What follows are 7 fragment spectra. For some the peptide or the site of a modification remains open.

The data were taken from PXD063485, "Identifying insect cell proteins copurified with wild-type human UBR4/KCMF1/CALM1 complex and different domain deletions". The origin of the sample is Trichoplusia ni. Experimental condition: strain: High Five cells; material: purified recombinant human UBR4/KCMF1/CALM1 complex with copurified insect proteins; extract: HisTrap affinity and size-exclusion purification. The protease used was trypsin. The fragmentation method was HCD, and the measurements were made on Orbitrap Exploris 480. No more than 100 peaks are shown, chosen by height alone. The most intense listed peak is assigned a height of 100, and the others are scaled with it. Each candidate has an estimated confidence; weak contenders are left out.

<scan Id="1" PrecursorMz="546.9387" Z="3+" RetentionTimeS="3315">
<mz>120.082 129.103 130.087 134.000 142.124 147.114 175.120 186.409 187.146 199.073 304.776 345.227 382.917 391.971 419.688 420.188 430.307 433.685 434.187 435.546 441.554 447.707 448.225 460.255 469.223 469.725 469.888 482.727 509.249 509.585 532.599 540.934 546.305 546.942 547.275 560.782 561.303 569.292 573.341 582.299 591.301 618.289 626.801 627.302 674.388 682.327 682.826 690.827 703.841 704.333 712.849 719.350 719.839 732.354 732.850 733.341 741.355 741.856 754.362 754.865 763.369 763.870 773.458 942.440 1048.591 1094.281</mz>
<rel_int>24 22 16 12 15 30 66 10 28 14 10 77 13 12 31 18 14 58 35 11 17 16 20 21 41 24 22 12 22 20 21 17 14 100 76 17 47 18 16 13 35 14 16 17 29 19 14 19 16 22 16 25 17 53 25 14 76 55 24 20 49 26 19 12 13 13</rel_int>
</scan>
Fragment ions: 175.120 y1+; 187.146 a2+; 345.227 y3+; 460.255 y4+; 509.249 y13+++; 509.585 y13+++ isotope; 540.934 precursor-H2O+++; 546.942 precursor+++; 547.275 precursor+++ isotope; 561.303 y5+; 582.299 y10-H2O++; 591.301 y10++; 674.388 y6+; 703.841 y12-H2O++; 704.333 y12-NH3++; 712.849 y12++; 754.362 y13-H2O++; 754.865 y13-H2O++ isotope; 763.369 y13++; 763.870 y13++ isotope; 773.458 y7+
First choice: ITQDLEQVITDGLR with a calcium ion in place of two protons (+37.947 Da); the site is not settled (prob. 90%)

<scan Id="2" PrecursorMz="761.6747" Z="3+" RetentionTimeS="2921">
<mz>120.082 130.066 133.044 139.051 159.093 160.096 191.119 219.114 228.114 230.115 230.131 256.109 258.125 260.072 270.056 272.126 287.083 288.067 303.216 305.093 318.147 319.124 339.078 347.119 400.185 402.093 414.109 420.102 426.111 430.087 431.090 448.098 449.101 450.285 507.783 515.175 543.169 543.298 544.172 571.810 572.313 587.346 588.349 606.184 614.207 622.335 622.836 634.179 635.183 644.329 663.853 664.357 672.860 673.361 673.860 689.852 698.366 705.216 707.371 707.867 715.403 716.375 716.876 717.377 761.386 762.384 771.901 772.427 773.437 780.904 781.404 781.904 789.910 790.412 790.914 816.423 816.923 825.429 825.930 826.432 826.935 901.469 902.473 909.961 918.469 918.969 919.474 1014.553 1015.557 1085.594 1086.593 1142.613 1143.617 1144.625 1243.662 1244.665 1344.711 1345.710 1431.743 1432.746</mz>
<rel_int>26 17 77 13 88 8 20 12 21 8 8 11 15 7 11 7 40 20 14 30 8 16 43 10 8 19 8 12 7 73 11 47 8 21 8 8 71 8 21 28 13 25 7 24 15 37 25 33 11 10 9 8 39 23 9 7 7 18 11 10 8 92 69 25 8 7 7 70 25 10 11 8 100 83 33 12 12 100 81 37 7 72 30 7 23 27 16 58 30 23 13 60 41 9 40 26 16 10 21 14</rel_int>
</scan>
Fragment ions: 120.082 imm. F; 133.044 imm. C(cam); 159.093 imm. W; 160.096 imm. W isotope; 191.119 int. AF-CO; 219.114 int. AF; 230.115 int. TGA; 230.131 int. WA-CO; 258.125 int. WA; 260.072 a3+; 270.056 b3-H2O+; 287.083 int. GSC(cam)-H2O; 288.067 b3+; 303.216 y2+; 305.093 int. GSC(cam); 319.124 int. C(cam)W-CO; 347.119 int. C(cam)W; 420.102 a4+; 430.087 b4-H2O+; 431.090 b4-H2O+ isotope; 448.098 b4+; 449.101 b4+ isotope; 450.285 y3+; 507.783 y8++; 543.298 y9++; 571.810 y10++; 572.313 y10++ isotope; 587.346 y4+; 588.349 y4+ isotope; 606.184 a5+; 622.335 y11++; 622.836 y11++ isotope; 634.179 b5+; 635.183 b5+ isotope; 663.853 y12-H2O++; 664.357 y12-H2O++ isotope; 672.860 y12++; 673.361 y12++ isotope; 673.860 y12++ 2nd isotope; 705.216 b6+; 707.371 y13-H2O++; 707.867 y13-H2O++ isotope; 715.403 y5+; 716.375 y13++; 716.876 y13++ isotope; 717.377 y13++ 2nd isotope; 772.427 y6+; 780.904 y14-H2O++; 781.404 y14-NH3++; 781.904 y14-NH3++ isotope; 789.910 y14++; 790.412 y14++ isotope; 790.914 y14++ 2nd isotope; 816.423 y15-H2O++; 816.923 y15-H2O++ isotope; 825.429 y15++; 825.930 y15++ isotope; 826.432 y15++ 2nd isotope; 826.935 y15++ 3rd isotope; 901.469 y7+; 902.473 y7+ isotope; 909.961 y16-NH3++; 918.469 y16++; 918.969 y16++ isotope; 919.474 y16++ 2nd isotope; 1014.553 y8+; 1015.557 y8+ isotope; 1085.594 y9+; 1086.593 y9+ isotope; 1142.613 y10+; 1143.617 y10+ isotope; 1144.625 y10+ 2nd isotope; 1243.662 y11+; 1244.665 y11+ isotope; 1344.711 y12+; 1345.710 y12+ isotope; 1431.743 y13+; 1432.746 y13+ isotope
First choice: C(pyrocam)GSC(cam)WAFSTTGALEGQHFRK (prob. 75%); alternatively anything else (prob. 25%)

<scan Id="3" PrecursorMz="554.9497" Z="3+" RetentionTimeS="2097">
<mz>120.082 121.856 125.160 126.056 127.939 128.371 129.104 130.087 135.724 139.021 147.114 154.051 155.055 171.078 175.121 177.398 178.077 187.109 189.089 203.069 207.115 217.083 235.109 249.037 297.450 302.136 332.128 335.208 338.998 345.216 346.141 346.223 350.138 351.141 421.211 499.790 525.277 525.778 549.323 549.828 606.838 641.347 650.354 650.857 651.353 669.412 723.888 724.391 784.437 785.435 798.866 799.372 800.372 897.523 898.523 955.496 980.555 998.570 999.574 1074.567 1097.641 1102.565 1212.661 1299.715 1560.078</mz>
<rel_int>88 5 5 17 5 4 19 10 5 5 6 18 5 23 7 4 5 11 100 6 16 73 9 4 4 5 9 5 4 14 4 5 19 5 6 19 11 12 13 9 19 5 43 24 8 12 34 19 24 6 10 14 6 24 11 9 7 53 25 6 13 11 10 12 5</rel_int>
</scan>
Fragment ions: 120.082 imm. F; 129.104 y1-H2O+; 130.087 y1-NH3+; 147.114 y1+; 189.089 a2+; 203.069 int. SD; 207.115 int. FS-CO; 217.083 b2+; 235.109 int. FS; 302.136 int. SDV; 332.128 int. FSD-H2O; 335.208 y6++; 345.216 y3+; 346.141 b3-H2O+; 346.223 y3+ isotope; 350.138 int. FSD; 351.141 int. FSD isotope; 499.790 y9++; 549.323 y10++; 549.828 y10++ isotope; 606.838 y11++; 641.347 y12-H2O++; 650.354 y12++; 650.857 y12++ isotope; 651.353 y12++ 2nd isotope; 669.412 y6+; 723.888 y13++; 724.391 y13++ isotope; 784.437 y7+; 785.435 y7+ isotope; 897.523 y8+; 898.523 y8+ isotope; 980.555 y9-H2O+; 998.570 y9+; 999.574 y9+ isotope; 1097.641 y10+; 1212.661 y11+
First choice: SEFSDVTLDRPAPTK (prob. 99%)

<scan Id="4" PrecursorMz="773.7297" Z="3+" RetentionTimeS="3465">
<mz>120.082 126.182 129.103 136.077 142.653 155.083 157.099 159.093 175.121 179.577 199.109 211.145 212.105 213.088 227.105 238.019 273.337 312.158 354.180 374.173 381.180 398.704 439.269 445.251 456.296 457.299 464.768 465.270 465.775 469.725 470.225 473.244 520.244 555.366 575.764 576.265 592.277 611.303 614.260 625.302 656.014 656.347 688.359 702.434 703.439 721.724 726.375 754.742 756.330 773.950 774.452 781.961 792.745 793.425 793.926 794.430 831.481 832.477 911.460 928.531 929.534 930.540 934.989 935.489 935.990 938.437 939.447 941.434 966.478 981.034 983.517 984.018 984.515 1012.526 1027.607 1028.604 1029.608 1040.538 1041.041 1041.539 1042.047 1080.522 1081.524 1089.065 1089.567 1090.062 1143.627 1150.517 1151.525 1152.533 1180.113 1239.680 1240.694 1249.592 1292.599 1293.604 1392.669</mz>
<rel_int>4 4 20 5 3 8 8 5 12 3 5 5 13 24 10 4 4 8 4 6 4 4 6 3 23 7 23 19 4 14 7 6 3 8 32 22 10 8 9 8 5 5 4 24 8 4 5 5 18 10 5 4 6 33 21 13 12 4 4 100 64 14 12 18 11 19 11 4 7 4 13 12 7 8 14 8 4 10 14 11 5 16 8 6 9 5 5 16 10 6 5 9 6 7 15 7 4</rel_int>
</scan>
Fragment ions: 120.082 imm. F; 155.083 int. PG; 175.121 y1+; 199.109 int. PE-CO; 211.145 int. PL; 212.105 int. NP; 213.088 int. PD; 227.105 int. PE; 312.158 int. PDV; 354.180 b5+; 374.173 int. PEF; 439.269 y4-NH3+; 456.296 y4+; 457.299 y4+ isotope; 464.768 y8++; 465.270 y8++ isotope; 465.775 y8++ 2nd isotope; 473.244 int. VPEF; 555.366 y5+; 702.434 y6+; 703.439 y6+ isotope; 726.375 y21+++; 756.330 b9+; 831.481 y7+; 832.477 y7+ isotope; 928.531 y8+; 929.534 y8+ isotope; 930.540 y8+ 2nd isotope; 934.989 y17++; 935.489 y17++ isotope; 935.990 y17++ 2nd isotope; 966.478 b11+; 983.517 y18++; 984.018 y18++ isotope; 984.515 y18++ 2nd isotope; 1027.607 y9+; 1028.604 y9+ isotope; 1029.608 y9+ 2nd isotope; 1040.538 y20++; 1041.041 y20++ isotope; 1041.539 y20++ 2nd isotope; 1042.047 y20++ 3rd isotope; 1080.522 b12+; 1081.524 b12+ isotope; 1089.065 y21++; 1089.567 y21++ isotope; 1090.062 y21++ 2nd isotope; 1239.680 y11+; 1292.599 b14+; 1293.604 b14+ isotope
First choice: AAPGGPPADPLNPDVPEFVPLAR plus a sodium ion in place of a proton (+21.982 Da), site not determined (prob. 90%)

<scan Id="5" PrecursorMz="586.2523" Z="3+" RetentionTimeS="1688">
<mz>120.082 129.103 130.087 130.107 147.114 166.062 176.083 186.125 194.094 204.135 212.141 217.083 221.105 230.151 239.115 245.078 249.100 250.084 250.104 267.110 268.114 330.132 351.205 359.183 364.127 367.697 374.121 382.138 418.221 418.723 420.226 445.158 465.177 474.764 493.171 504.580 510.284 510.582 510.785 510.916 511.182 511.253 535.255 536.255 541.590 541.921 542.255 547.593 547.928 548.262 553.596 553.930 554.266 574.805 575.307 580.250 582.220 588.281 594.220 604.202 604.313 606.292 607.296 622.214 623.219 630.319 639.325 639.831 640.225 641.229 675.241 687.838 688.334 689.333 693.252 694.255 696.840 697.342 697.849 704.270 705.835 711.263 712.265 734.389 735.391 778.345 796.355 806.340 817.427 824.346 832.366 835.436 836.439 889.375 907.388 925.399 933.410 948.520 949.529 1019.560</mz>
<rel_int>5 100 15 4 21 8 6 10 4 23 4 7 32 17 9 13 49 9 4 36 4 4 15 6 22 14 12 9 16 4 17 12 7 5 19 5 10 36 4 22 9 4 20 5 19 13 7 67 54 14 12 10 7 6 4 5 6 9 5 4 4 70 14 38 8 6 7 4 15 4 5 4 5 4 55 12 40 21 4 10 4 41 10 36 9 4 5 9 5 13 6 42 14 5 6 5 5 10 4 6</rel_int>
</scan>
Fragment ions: 120.082 imm. F; 129.103 y1-H2O+; 130.087 y1-NH3+; 130.107 y1-H2O+ isotope; 147.114 y1+; 186.125 y2-H2O+; 204.135 y2+; 212.141 int. TK-H2O; 217.083 int. DE-CO; 230.151 int. TK; 239.115 a2+; 245.078 int. DE; 249.100 b2-H2O+; 250.104 b2-H2O+ isotope; 267.110 b2+; 268.114 b2+ isotope; 330.132 int. EEA; 351.205 y3+; 364.127 b3-H2O+; 367.697 y7-H3PO4++; 374.121 int. DEE; 382.138 b3+; 418.221 y8-H3PO4++; 418.723 y8-H3PO4++ isotope; 420.226 y4-H3PO4+; 445.158 int. DEEA; 474.764 y9-H3PO4++; 493.171 b4-H2O+; 510.284 y10-H3PO4++; 510.785 y10-H3PO4++ isotope; 511.182 b4+; 535.255 y5-H3PO4+; 536.255 y5-H3PO4+ isotope; 553.596 precursor-H3PO4+++; 553.930 precursor-H3PO4+++ isotope; 554.266 precursor-H3PO4+++ 2nd isotope; 574.805 y11-H3PO4++; 575.307 y11-H3PO4++ isotope; 580.250 precursor-H2O+++; 606.292 y6-H3PO4+; 607.296 y6-H3PO4+ isotope; 622.214 b5-H2O+; 623.219 b5-H2O+ isotope; 639.325 y12-H3PO4++; 639.831 y12-H3PO4++ isotope; 640.225 b5+; 641.229 b5+ isotope; 693.252 b6-H2O+; 694.255 b6-H2O+ isotope; 696.840 y13-H3PO4++; 697.342 y13-H3PO4++ isotope; 697.849 y13-H3PO4++ 2nd isotope; 704.270 y6+; 711.263 b6+; 712.265 b6+ isotope; 734.389 y7-H3PO4+; 735.391 y7-H3PO4+ isotope; 796.355 a7+; 806.340 b7-H2O+; 824.346 b7+; 832.366 y7+; 835.436 y8-H3PO4+; 836.439 y8-H3PO4+ isotope; 907.388 b8-H2O+; 925.399 b8+; 933.410 y8+; 948.520 y9-H3PO4+; 949.529 y9-H3PO4+ isotope; 1019.560 y10-H3PO4+
First choice: EHDEEALTKADS(ph)FGK (prob. 98%)

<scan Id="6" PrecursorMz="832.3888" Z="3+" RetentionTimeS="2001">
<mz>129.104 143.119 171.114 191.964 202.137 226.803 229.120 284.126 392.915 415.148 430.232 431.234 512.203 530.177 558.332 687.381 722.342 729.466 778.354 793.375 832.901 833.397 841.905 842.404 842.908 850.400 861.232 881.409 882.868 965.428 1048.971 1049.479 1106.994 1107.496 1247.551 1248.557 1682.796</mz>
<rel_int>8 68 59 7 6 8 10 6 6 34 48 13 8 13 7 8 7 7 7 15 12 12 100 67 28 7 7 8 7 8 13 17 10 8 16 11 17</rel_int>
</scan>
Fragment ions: 129.104 y1-H2O+; 143.119 a2+; 171.114 b2+; 229.120 int. ID; 284.126 int. PGE; 415.148 int. DPSD; 430.232 y4+; 431.234 y4+ isotope; 512.203 int. PSDDP; 558.332 y5+; 687.381 y6+; 793.375 y14++; 841.905 y15++; 842.404 y15++ isotope; 842.908 y15++ 2nd isotope; 1048.971 y19++; 1049.479 y19++ isotope; 1247.551 y11+; 1248.557 y11+ isotope; 1682.796 y15+
First choice: AVIDPSDDPPLQN(deam)ESNDEKPGEK (prob. 50%); alternatively AVIDPSDDPPLQNESN(deam)DEKPGEK (prob. 35%); alternatively anything else (prob. 15%)

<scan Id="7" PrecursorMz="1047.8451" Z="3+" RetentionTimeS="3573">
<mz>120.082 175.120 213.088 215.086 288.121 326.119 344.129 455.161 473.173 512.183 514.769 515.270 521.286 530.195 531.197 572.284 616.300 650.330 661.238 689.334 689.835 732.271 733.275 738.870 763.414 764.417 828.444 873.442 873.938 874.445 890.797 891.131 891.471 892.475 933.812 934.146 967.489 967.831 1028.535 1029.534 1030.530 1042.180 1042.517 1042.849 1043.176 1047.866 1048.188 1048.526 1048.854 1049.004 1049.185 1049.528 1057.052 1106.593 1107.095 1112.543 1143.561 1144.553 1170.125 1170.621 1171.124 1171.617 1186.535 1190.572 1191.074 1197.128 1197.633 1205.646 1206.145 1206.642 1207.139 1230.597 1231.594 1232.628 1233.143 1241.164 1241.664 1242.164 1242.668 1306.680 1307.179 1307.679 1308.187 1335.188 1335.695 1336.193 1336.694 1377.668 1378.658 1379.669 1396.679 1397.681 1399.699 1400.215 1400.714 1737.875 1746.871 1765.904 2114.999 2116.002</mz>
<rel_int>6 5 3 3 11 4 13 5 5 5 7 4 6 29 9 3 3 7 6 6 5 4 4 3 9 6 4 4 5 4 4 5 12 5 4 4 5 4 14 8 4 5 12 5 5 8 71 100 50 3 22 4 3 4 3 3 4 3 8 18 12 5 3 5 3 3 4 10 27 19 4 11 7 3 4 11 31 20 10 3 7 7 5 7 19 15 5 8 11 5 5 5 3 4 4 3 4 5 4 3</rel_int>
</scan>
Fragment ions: 120.082 imm. F; 175.120 y1+; 215.086 a2+; 288.121 int. TEG; 326.119 b3-H2O+; 344.129 b3+; 455.161 b4-H2O+; 473.173 b4+; 512.183 b5-H2O+; 514.769 y8++; 515.270 y8++ isotope; 521.286 y4+; 530.195 b5+; 531.197 b5+ isotope; 572.284 y9++; 650.330 y5+; 661.238 b6+; 689.334 y11++; 689.835 y11++ isotope; 732.271 b7+; 738.870 y12++; 763.414 y6+; 764.417 y6+ isotope; 873.442 y15++; 873.938 y15++ isotope; 874.445 y15++ 2nd isotope; 891.471 y7+; 892.475 y7+ isotope; 1028.535 y8+; 1029.534 y8+ isotope; 1030.530 y8+ 2nd isotope; 1042.180 precursor-NH3+++; 1042.517 precursor-NH3+++ isotope; 1042.849 precursor-NH3+++ 2nd isotope; 1043.176 precursor-NH3+++ 3rd isotope; 1143.561 y9+; 1170.125 y21++; 1170.621 y21++ isotope; 1171.124 y21++ 2nd isotope; 1171.617 y21++ 3rd isotope; 1186.535 b12+; 1197.128 y22-NH3++; 1197.633 y22-NH3++ isotope; 1205.646 y22++; 1206.145 y22++ isotope; 1206.642 y22++ 2nd isotope; 1207.139 y22++ 3rd isotope; 1230.597 y10+; 1231.594 y10+ isotope; 1241.164 y23++; 1241.664 y23++ isotope; 1242.164 y23++ 2nd isotope; 1242.668 y23++ 3rd isotope; 1306.680 y24++; 1307.179 y24++ isotope; 1307.679 y24++ 2nd isotope; 1308.187 y24++ 3rd isotope; 1335.188 y25++; 1335.695 y25++ isotope; 1336.193 y25++ 2nd isotope; 1336.694 y25++ 3rd isotope; 1377.668 y11+; 1378.658 b14-H2O+; 1379.669 b14-H2O+ isotope; 1396.679 b14+; 1397.681 b14+ isotope; 1399.699 y26++; 1746.871 b18-H2O+
First choice: C(pyrocam)VTEGMAAGAVRPLPATVFSDHQLEQAFR (prob. 70%); alternatively anything else (prob. 30%)